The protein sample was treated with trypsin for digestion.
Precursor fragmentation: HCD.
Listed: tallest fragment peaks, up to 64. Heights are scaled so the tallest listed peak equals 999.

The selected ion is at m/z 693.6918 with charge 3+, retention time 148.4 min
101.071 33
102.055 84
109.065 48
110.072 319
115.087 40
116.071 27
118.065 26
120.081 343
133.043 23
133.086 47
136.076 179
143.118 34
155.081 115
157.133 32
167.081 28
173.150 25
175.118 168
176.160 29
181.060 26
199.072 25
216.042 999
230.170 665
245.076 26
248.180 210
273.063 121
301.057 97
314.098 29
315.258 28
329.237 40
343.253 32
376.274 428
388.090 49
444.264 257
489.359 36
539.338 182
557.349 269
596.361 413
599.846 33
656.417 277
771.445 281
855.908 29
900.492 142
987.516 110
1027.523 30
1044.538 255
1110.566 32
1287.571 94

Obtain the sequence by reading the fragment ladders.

The precursor ion (m/z 693.6918, charge 3+) has a neutral mass of 2078.054 Da.

The y series goes from the C-terminus, and its starting value is water plus a proton (19.018):
y1 376.274: +357.256 = K(+229.16)
y2 539.338: +163.064 = Y
y3 596.361: +57.023 = G
From the final y ion to the full peptide (MH+): 1482.70 = residues left unassigned

b-ion series, N-terminus onward, starting at 1.007 (a proton):
b1 329.237: +328.230 = V with the terminal +229.16
b2 444.264: +115.027 = D
b3 557.349: +113.085 = L/I
b4 656.417: +99.068 = V
b5 771.445: +115.028 = D
b6 900.492: +129.047 = E
b7 987.516: +87.024 = S
b8 1044.538: +57.022 = G
b9 1287.571: +243.033 = Y(+79.97)

Given the precursor mass, the b ion at 1287.571 and the y ion at 596.361 break bonds that are 196.14 apart: possibly P + V

That gives (tmt)-VDLVDESGY(ph)<gap 196.14>GYK(tmt); these steps do not settle the rest. L is written for L/I.

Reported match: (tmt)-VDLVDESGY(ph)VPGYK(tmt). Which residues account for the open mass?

196.14 = VP (calculated 196.121)
Peptide mass: 2078.038 Da (calculated).

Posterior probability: 98%
Fragment ions: 102.055 -> imm(E) | 136.076 -> imm(Y) | 155.081 -> int PG | 216.042 -> imm(Y(ph)) | 230.170 -> cleaved tag | 245.076 -> int DE | 273.063 -> int GY(ph)-CO | 301.057 -> int GY(ph) | 329.237 -> b1 | 376.274 -> y1 | 388.090 -> int SGY(ph) | 444.264 -> b2 | 539.338 -> y2 | 557.349 -> b3 | 596.361 -> y3 | 656.417 -> b4 | 771.445 -> b5 | 900.492 -> b6 | 987.516 -> b7 | 1044.538 -> b8 | 1287.571 -> b9